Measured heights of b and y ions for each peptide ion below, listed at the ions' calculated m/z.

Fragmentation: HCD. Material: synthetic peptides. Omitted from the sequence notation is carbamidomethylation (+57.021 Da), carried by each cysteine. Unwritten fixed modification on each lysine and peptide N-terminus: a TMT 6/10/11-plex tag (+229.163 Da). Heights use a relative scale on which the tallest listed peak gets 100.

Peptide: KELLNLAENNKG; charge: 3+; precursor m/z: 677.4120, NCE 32
[294.2177 3](b(1) 2+)  [358.7390 31](b(2) 2+)  [415.2810 32](b(3) 2+)  [433.2972 12](y(2))
[471.8231 32](b(4) 2+)  [487.7770 1](y(7) 2+)  [528.8445 100](b(5) 2+)  [547.3401 14](y(3))
[585.3865 58](b(6) 2+)  [587.4281 3](b(1))  [620.9051 42](b(7) 2+)  [661.3831 31](y(4))
[685.4264 27](b(8) 2+)  [716.4707 3](b(2))  [742.4479 8](b(9) 2+)  [790.4257 31](y(5))
[799.4693 4](b(10) 2+)  [829.5547 3](b(3))  [861.4628 33](y(6))  [942.6389 5](b(4))
[974.5468 7](y(7))  [1056.6818 6](b(5))  [1088.5897 8](y(8))  [1169.7659 3](b(6))
[1201.6738 3](y(9))  [1240.8030 2](b(7))  [1314.7579 2](y(10))

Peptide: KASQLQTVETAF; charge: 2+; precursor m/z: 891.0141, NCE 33
[166.0863 6](y(1))  [237.1234 5](y(2))  [338.1711 2](y(3))  [557.8528 66](b(6) 2+)
[587.4281 6](b(1))  [608.3767 100](b(7) 2+)  [657.9109 43](b(8) 2+)  [722.4322 78](b(9) 2+)
[745.4973 3](b(3))  [772.9561 26](b(10) 2+)  [808.4746 6](b(11) 2+)  [873.5558 9](b(4))
[986.6399 8](b(5))  [1114.6985 11](b(6))  [1215.7461 5](b(7))  [1314.8146 3](b(8))
[1443.8572 2](b(9))

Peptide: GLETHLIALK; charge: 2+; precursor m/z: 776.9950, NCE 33
[287.1917 18](b(1))  [376.2757 79](y(1))  [384.2161 7](b(5) 2+)  [400.2757 26](b(2))
[440.7581 9](b(6) 2+)  [489.3598 50](y(2))  [497.3002 6](b(7) 2+)  [529.3184 58](b(3))
[532.8187 7](b(8) 2+)  [560.3969 100](y(3))  [630.3660 39](b(4))  [673.4810 71](y(4))
[767.4249 79](b(5))  [786.5651 52](y(5))  [880.5090 77](b(6))  [923.6240 30](y(6))
[993.5930 71](b(7))  [1024.6716 28](y(7))  [1064.6301 45](b(8))  [1153.7142 10](y(8))
[1177.7142 26](b(9))

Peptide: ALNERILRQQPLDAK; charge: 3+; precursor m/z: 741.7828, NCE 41
[301.2073 37](b(1))  [376.2757 39](y(1))  [386.7419 3](y(5) 2+)  [407.2426 7](b(5) 2+)
[414.2914 18](b(2))  [447.3128 100](y(2))  [520.3267 3](b(7) 2+)  [528.3343 16](b(3))
[562.3398 21](y(3))  [598.3773 12](b(8) 2+)  [649.3931 4](y(9) 2+)  [657.3769 15](b(4))
[662.4066 12](b(9) 2+)  [675.4238 9](y(4))  [705.9351 8](y(10) 2+)  [726.4359 7](b(10) 2+)
[772.4766 38](y(5))  [774.9622 4](b(11) 2+)  [783.9857 7](y(11) 2+)  [813.4780 5](b(5))
[831.5043 8](b(12) 2+)  [889.0177 66](b(13) 2+)  [900.5352 4](y(6))  [905.5284 2](y(13) 2+)
[1039.6461 4](b(7))

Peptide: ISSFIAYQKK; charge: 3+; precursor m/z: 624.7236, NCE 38
[343.2543 87](b(1))  [367.2704 13](y(2) 2+)  [376.2757 93](y(1))  [430.2863 27](b(2))
[431.2997 19](y(3) 2+)  [512.8314 34](y(4) 2+)  [517.3184 31](b(3))  [548.3500 39](y(5) 2+)
[604.8920 27](y(6) 2+)  [664.3867 57](b(4))  [678.4262 20](y(7) 2+)  [721.9422 25](y(8) 2+)
[733.5336 22](y(2))  [748.9475 15](b(9) 2+)  [765.4583 100](y(9) 2+)  [777.4708 37](b(5))
[848.5079 49](b(6))  [861.5922 19](y(3))  [1011.5712 11](b(7))  [1024.6555 20](y(4))
[1095.6926 25](y(5))

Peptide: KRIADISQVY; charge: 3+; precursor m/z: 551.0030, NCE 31
[182.0812 17](y(1))  [281.1496 5](y(2))  [521.8423 16](b(5) 2+)  [578.3843 4](b(6) 2+)
[621.9003 24](b(7) 2+)  [685.9296 100](b(8) 2+)  [735.4639 16](b(9) 2+)